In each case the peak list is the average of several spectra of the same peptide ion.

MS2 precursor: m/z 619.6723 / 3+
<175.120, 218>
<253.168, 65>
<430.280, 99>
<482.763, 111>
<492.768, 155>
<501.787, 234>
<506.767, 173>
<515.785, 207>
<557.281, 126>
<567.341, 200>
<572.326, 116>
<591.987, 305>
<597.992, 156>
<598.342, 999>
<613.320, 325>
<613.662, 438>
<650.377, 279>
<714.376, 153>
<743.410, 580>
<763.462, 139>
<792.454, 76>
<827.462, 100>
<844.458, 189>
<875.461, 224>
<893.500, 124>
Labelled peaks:
m/z 598.342: parent-CH4SO+++
m/z 650.377: y6-CH4SO
m/z 175.120: y1
m/z 515.785: b9++
m/z 567.341: y5
m/z 714.376: y6
m/z 763.462: y7-CH4SO
m/z 893.500: b8
m/z 572.326: b10++
m/z 482.763: y8++
m/z 827.462: y7
m/z 430.280: y4
m/z 792.454: b7
m/z 253.168: b2-NH3
Best hit: IRLNHSATHLM[+15.9949]HAALR 90%
Modified residues: oxidation on M11 | Elemental formula: C79H133N29O21S | Monoisotopic mass: 1855.9952 Da | Backbone bonds with an ion: 7 of 15 | Protein: Alanine--tRNA ligase (alaS, P00957) | Protein positions: 560-575

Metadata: The sample comes from Escherichia coli. The spectra were recorded with HCD fragmentation.